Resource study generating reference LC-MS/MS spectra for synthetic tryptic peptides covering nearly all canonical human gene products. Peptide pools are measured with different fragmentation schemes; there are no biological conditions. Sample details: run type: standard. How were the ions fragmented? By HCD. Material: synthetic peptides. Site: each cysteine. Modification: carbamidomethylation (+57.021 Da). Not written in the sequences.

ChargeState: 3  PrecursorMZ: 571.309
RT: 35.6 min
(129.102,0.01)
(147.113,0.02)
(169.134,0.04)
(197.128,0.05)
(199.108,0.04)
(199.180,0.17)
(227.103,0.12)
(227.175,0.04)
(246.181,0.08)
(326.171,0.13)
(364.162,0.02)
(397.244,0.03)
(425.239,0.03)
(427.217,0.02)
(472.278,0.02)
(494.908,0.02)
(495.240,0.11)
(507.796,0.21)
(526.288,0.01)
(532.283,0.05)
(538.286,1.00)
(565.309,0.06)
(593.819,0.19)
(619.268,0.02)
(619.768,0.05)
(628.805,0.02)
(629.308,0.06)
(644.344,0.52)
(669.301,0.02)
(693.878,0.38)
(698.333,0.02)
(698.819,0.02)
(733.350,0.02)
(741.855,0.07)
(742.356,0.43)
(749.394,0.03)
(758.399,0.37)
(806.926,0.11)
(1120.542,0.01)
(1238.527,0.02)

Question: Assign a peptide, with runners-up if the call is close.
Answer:
1. VPEVTGDAPSAFRPLR (very high)

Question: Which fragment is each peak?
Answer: 472.28 (y8^2), 507.80 (y9^2), 565.31 (y10^2), 593.82 (y11^2), 644.34 (y12^2), 693.88 (y13^2), 758.40 (y14^2), 806.93 (y15^2), 538.29 (y15^3), 197.13 (b2), 326.17 (b3), 425.24 (b4), 526.29 (b5), 698.33 (b7), 749.39 (y14-H2O^2), 169.13 (a2), 397.24 (a4), 199.11 (int PE-CO), 227.10 (int PE), 427.22 (int PEVT)